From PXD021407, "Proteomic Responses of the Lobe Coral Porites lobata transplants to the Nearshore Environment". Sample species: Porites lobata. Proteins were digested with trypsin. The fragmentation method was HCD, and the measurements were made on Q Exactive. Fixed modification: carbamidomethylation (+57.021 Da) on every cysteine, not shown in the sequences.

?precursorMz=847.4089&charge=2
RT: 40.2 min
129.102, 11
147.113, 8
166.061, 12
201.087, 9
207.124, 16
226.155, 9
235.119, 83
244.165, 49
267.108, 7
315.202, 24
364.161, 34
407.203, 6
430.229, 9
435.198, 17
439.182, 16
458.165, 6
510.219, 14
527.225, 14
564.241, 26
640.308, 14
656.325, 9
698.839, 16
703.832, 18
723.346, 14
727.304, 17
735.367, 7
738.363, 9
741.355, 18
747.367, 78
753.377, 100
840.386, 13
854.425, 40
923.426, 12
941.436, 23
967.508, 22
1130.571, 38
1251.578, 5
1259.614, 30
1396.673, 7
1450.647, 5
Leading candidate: AEPHEYLTPPEDAPK
Assignment confidence: 0.99
Modified residues: none; Precursor error: +2.2 ppm; Taxon: Porites lobata; Neutral mass: 1692.803 Da; Order not shown by the fragments: A1-E2, P10-E11
Ions assigned:
147.11 y1
244.17 y2
315.20 y3
430.23 y4
656.33 y6
753.38 y7
854.43 y8
967.51 y9
1130.57 y10
1259.61 y11
1396.67 y12
698.84 y12++
747.37 y13++
201.09 b2
435.20 b4
564.24 b5
727.30 b6
840.39 b7
941.44 b8
1450.65 b13
129.10 y1-H2O
226.16 y2-H2O
735.37 y7-H2O
738.36 y13-H2O++
923.43 b8-H2O
407.20 a4
207.12 internal PH-CO
235.12 internal PH
267.11 internal HE
364.16 internal EPH
439.18 internal PPED
510.22 internal PPEDA
527.23 internal PHEY
640.31 internal PHEYL
741.36 internal PHEYLT